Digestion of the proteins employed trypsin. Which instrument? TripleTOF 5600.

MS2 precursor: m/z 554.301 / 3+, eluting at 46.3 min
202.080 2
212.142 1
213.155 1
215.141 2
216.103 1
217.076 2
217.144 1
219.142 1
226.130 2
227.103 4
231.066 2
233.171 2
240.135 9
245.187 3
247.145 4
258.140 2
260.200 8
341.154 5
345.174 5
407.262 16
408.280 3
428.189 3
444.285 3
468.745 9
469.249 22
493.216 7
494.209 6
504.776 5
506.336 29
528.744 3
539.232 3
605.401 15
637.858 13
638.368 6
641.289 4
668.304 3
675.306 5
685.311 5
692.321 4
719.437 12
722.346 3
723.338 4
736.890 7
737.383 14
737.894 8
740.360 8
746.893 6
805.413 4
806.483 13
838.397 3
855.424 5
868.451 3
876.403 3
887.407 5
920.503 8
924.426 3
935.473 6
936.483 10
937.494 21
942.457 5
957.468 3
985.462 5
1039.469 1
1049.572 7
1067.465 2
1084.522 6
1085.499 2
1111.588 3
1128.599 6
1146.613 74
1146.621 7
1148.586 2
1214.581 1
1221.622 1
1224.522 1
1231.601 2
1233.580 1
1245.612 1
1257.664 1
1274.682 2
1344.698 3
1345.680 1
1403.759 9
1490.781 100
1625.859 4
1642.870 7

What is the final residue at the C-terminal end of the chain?
Lysine, K.

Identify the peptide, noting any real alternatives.
1. GLSEKPENSNVVFLK - 99%

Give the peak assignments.
260.200 is y2 | 407.262 is y3 | 506.336 is y4 | 605.401 is y5 | 719.437 is y6 | 806.483 is y7 | 920.503 is y8 | 1049.572 is y9 | 1146.613 is y10 | 637.858 is y11²⁺ | 1403.759 is y12 | 1490.781 is y13 | 258.140 is b3 | 855.424 is b8 | 942.457 is b9 | 528.744 is b10²⁺ | 1128.599 is y10-H2O | 1257.664 is y11-NH3 | 736.890 is y13-H2O²⁺ | 737.383 is y13-NH3²⁺ | 240.135 is b3-H2O | 838.397 is b8-NH3 | 924.426 is b9-H2O | 1039.469 is b10-NH3 | 202.080 is internal NS | 227.103 is internal PE | 247.145 is internal VF | 345.174 is internal SEK | 641.289 is internal PENSNV

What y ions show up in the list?
y2, y3, y4, y5, y6, y7, y8, y9, y10, y11, y12 and y13.